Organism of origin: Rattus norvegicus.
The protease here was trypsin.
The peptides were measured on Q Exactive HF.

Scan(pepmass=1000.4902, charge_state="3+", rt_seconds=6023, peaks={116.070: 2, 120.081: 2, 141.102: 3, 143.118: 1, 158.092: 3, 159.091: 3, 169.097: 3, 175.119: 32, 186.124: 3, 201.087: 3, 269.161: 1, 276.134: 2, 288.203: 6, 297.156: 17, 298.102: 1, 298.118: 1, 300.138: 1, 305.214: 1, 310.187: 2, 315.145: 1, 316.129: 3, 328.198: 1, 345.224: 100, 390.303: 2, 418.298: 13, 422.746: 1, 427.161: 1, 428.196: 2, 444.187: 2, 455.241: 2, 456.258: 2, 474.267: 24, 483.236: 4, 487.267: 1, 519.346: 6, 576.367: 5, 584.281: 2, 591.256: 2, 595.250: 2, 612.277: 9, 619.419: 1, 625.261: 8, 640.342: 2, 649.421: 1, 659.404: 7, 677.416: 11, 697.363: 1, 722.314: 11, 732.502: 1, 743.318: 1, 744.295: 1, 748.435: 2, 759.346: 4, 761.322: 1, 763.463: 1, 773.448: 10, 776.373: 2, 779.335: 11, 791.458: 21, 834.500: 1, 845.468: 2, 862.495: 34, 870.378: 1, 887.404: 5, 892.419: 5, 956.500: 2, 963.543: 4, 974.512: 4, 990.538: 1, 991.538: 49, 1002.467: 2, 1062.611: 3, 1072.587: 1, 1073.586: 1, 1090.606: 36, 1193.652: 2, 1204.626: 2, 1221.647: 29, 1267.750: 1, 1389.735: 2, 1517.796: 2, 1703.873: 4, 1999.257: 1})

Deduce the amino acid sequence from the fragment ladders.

Precursor at m/z 1000.4902 and 3+, hence neutral mass 2998.449 Da.

y ladder, starting at 19.018 for water plus a proton, read from the C-terminus:
y1 175.119: +156.101 = R
y2 288.203: +113.084 = L/I
y3 345.224: +57.021 = G
y4 474.267: +129.043 = E
y5 625.261: +150.994 = C(+47.98)
y6 722.314: +97.053 = P
y7 779.335: +57.021 = G
y8 892.419: +113.084 = L/I
What is left from the last y ion to MH+: 2107.04 = an unread stretch

b ladder from the N-terminus, baseline proton = 1.007:
b1 418.298: +417.291 = L/I with the terminal +304.21
b2 519.346: +101.048 = T
b3 576.367: +57.021 = G
b4 677.416: +101.049 = T
b5 791.458: +114.042 = N
b6 862.495: +71.037 = A
b7 991.538: +129.043 = E
b8 1090.606: +99.068 = V
b9 1221.647: +131.041 = M
b11 1389.735: +168.088 = perhaps A + P (order unknown)
b12 1517.796: +128.061 = Q
b13 1703.873: +186.077 = W

The complement of y 892.419 lies 404.17 from b 1703.873: an unread stretch

Together the steps give (tmtpro)-LTGTNAEVM<168.088>QW<404.17>LGPC(triox)EGLR, with each open stretch written as its mass. L = Leu or Ile.

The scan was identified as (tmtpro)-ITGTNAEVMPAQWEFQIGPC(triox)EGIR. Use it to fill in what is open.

168.088 = PA (calculated 168.090)
404.17 = EFQ (calculated 404.170)
Its calculated mass is 2998.449 Da, and the precursor gives 2998.449.

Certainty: 0.90
Identified fragments: 345.22 y3 | 991.54 b7 | 1090.61 b8 | 862.50 b6 | 175.12 y1 | 1221.65 b9 | 474.27 y4 | 791.46 b5 | 297.16 PAQ internal | 418.30 b1 | 779.34 y7 | 722.31 y6 | 677.42 b4 | 773.45 b5-H2O | 612.28 PAQWE internal | 625.26 y5 | 659.40 b4-H2O | 519.35 b2 | 288.20 y2 | 892.42 y8 | 576.37 b3 | 974.51 b7-NH3 | 759.35 PAQWEF internal | 1703.87 b13 | 963.54 a7 | 483.24 PAQW internal | 169.10 PA internal | 201.09 AE internal | 316.13 WE internal | 1062.61 a8 | 159.09 imm W | 141.10 PA-CO internal | 158.09 y1-NH3 | 1389.74 b11 | 584.28 y10++ | 456.26 y4-H2O | 428.20 MPAQ internal | 390.30 a1 | 276.13 FQ internal | 1193.65 a9 | 845.47 b6-NH3 | 1002.47 y9-H2O | 120.08 imm F | 444.19 QWE internal | 591.26 QWEF internal | 1517.80 b12 | 1204.63 b9-NH3 | 298.12 WE-H2O internal | 761.32 y7-H2O | 300.14 MPA internal | 834.50 a6 | 649.42 a4 | 1073.59 b8-NH3 | 315.15 QW internal | 305.21 tag ion | 328.20 y3-NH3 | 763.46 a5 | 1072.59 b8-H2O